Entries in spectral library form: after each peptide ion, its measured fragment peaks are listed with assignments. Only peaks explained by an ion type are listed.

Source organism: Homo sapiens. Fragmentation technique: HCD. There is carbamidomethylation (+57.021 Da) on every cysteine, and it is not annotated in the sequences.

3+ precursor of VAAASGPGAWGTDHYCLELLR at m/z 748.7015
159.091 ... 88 = imm. W | 171.112 ... 100 = b2 | 175.119 ... 41 = y1 | 226.118 ... 62 = internal PGA | 242.149 ... 79 = b3 | 680.313 ... 18 = y11-NH3 2+ | 688.837 ... 24 = y11 2+ | 781.872 ... 56 = y12 2+ | 845.910 ... 31 = y14 2+ | 894.430 ... 94 = y15 2+ |
922.938 ... 80 = y16 2+ | 957.457 ... 16 = y17-H2O 2+ | 966.462 ... 96 = y17 2+ | 1001.975 ... 44 = y18 2+ | 1037.497 ... 45 = y19 2+ | 1103.567 ... 38 = y8 | 1376.657 ... 46 = y11 | 1562.763 ... 33 = y12
Estimated probability: 99%

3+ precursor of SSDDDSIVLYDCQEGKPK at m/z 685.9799
147.076 ... 81 = a2 | 147.113 ... 20 = y1 | 157.060 ... 35 = b2-H2O | 173.128 ... 12 = internal SI-CO | 175.071 ... 59 = b2 | 201.123 ... 21 = internal SI | 203.066 ... 25 = internal SD | 231.060 ... 21 = internal DD | 244.165 ... 65 = y2 | 272.087 ... 34 = b3-H2O |
290.098 ... 10 = b3 | 298.138 ... 13 = internal DSI-H2O | 300.082 ... 22 = internal SDD-H2O | 300.193 ... 7 = internal SIV | 316.152 ... 9 = internal DSI | 318.093 ... 29 = internal SDD | 346.087 ... 20 = internal DDD | 415.215 ... 8 = internal DSIV | 429.281 ... 24 = y4 | 431.179 ... 8 = internal DDSI |
433.119 ... 32 = internal SDDD | 502.142 ... 12 = b5-H2O | 520.151 ... 10 = b5 | 562.757 ... 34 = y9 2+ | 619.293 ... 37 = y10 2+ | 668.828 ... 43 = y11 2+ | 679.978 ... 8 = precursor-H2O 3+ | 768.892 ... 27 = y13 2+ | 826.402 ... 8 = y14 2+ | 846.413 ... 34 = y7 |
883.911 ... 21 = y15 2+ | 884.416 ... 31 = y15 2+ isotope | 941.427 ... 38 = y16 2+ | 961.439 ... 57 = y8 | 976.436 ... 9 = y17-NH3 2+ | 984.940 ... 19 = y17 2+ | 1095.484 ... 8 = b10 | 1124.498 ... 100 = y9 | 1237.591 ... 79 = y10 | 1336.652 ... 61 = y11
Estimated probability: 99%

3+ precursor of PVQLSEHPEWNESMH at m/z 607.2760
110.072 ... 40 = imm. H | 156.077 ... 92 = y1 | 169.134 ... 100 = a2 | 197.129 ... 39 = b2 | 199.109 ... 2 = internal PE-CO | 214.155 ... 5 = internal QL-CO | 227.102 ... 6 = internal PE | 228.135 ... 7 = internal VQ | 242.150 ... 2 = internal QL | 287.117 ... 11 = y2 |
325.188 ... 27 = b3 | 354.141 ... 4 = internal SEH | 374.150 ... 11 = y3 | 396.205 ... 7 = b7 2+ | 438.272 ... 7 = b4 | 467.225 ... 5 = internal LSEH | 503.196 ... 4 = y4 | 515.210 ... 33 = y8 2+ | 574.736 ... 2 = y9-H2O 2+ | 583.742 ... 9 = y9 2+ |
617.233 ... 8 = y5 | 636.337 ... 5 = b6-H2O | 654.349 ... 5 = b6 | 656.268 ... 6 = internal PEWNE | 659.313 ... 4 = b11 2+ | 683.270 ... 2 = y11-NH3 2+ | 691.775 ... 17 = y11 2+ | 723.839 ... 2 = b12 2+ | 724.341 ... 4 = b12 2+ isotope | 743.302 ... 2 = internal PEWNES |
748.319 ... 30 = y12 2+ | 758.346 ... 5 = b13-H2O 2+ | 758.850 ... 5 = b13-H2O 2+ isotope | 763.415 ... 7 = a7 | 767.353 ... 5 = b13 2+ | 767.850 ... 7 = b13 2+ isotope | 791.403 ... 13 = b7 | 803.837 ... 55 = y13-NH3 2+ | 812.350 ... 33 = y13 2+ | 861.884 ... 29 = y14 2+ |
932.367 ... 9 = y7 | 1011.405 ... 4 = y8-H2O | 1029.412 ... 49 = y8 | 1166.468 ... 7 = y9 | 1382.546 ... 6 = y11
Estimated probability: 99%